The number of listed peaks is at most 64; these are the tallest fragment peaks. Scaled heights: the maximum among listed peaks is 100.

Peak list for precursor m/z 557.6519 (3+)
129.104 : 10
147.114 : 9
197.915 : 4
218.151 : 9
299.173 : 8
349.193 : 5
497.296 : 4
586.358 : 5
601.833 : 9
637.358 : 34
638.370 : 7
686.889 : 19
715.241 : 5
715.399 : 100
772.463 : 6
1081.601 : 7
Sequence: GAIGVAEVERVVAAMAK - 0.99
Modifications: none; Elemental formula: C72H127N21O22S; Calculated monoisotopic mass: 1669.9185 Da; Precursor mass error: +9.2 ppm; Bond coverage: 8 of 16; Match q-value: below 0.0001; Precursor neutral mass: 1669.934 Da; Stretches of unproven order: G1-I3, E7-V11, V12-A14
Fragment assignments: y1-H2O (129.104); y1 (147.114); y2 (218.151); b4 (299.173); y3 (349.193); y11 2+ (601.833); y12 2+ (637.358); y13 2+ (686.889); y14 2+ (715.399); b11 (1081.601)

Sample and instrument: Proteolysis was carried out with trypsin. Instrument: Orbitrap Exploris 480 (fragmentation by HCD).